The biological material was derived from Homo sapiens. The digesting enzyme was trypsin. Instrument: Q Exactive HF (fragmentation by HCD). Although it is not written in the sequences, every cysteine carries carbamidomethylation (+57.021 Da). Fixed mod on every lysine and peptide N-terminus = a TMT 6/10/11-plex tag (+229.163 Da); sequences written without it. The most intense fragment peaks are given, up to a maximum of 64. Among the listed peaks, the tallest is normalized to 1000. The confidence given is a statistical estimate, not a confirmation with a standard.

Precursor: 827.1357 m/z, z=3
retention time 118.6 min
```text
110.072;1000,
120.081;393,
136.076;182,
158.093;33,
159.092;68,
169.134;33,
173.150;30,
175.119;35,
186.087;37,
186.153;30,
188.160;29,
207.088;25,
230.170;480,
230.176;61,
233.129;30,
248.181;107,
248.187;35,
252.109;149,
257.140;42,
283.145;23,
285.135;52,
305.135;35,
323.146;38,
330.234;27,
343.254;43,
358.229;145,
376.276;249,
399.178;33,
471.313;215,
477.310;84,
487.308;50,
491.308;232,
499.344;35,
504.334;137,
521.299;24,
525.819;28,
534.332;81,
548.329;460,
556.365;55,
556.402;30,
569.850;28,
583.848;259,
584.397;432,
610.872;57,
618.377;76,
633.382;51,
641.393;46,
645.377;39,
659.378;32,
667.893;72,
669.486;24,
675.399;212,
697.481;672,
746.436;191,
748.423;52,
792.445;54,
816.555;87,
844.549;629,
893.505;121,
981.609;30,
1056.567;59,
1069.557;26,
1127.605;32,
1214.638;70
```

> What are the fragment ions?
110.072: imm H; 120.081: imm F; 136.076: imm Y; 158.093: internal-NA-CO; 186.087: internal-NA; 230.170: cleaved tag; 252.109: internal-HN; 257.140: internal-FH-CO; 285.135: internal-FH; 323.146: internal-HNA; 330.234: a1; 358.229: b1; 376.276: y1; 399.178: internal-FHN; 471.313: b2; 487.308: y2-NH3; 491.308: b6++; 504.334: y2; 548.329: b7++; 556.402: a3; 583.848: b8++; 584.397: b3; 618.377: y3; 633.382: b9++; 667.893: b10-H2O++; 669.486: a4; 675.399: y4; 697.481: b4; 746.436: y5; 816.555: a5; 844.549: b5; 893.505: y6; 981.609: b6; 1056.567: y7; 1127.605: y8; 1214.638: y9

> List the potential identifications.
QLLLFHNAVSAYFAGNQK
How sure: confident, 99%
Runners-up: none found